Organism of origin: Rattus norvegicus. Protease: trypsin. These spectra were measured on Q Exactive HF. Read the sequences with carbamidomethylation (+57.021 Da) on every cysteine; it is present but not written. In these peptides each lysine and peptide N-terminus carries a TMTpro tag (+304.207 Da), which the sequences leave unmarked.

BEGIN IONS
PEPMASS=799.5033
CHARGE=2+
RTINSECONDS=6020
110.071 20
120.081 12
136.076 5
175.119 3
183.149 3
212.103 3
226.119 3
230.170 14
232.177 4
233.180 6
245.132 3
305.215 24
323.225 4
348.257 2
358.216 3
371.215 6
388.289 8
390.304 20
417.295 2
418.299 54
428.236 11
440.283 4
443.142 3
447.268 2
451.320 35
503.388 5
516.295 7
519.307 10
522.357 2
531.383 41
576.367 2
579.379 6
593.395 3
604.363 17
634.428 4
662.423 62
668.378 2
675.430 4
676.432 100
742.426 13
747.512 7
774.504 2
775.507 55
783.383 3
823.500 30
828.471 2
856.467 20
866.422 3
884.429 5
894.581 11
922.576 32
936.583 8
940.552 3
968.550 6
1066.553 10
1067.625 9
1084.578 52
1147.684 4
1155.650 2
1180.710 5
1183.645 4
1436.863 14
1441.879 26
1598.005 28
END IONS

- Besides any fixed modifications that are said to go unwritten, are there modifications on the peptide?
  No modifications to list.

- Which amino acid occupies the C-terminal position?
  K (lysine).

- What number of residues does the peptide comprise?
  Number of residues: 8.

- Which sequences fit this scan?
  LIMLFPQK (confidence 99%)

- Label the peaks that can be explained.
  Imm-F (120.08) | internal PQ (226.12) | internal IM (245.13) | cleaved tag (305.22) | internal IML (358.22) | a1 (390.30) | b1 (418.30) | y1 (451.32) | a2 (503.39) | b2 (531.38) | y2 (579.38) | a3 (634.43) | b3 (662.42) | y3 (676.43) | a4 (747.51) | b4 (775.51) | y4 (823.50) | a5 (894.58) | b5 (922.58) | y5 (936.58) | y6 (1067.63) | b7 (1147.68) | y7 (1180.71) | precursor (1598.01)

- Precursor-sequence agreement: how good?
  Against the calculated m/z of 799.5034, the error is -0.1 ppm.

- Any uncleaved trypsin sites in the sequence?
  No missed sites.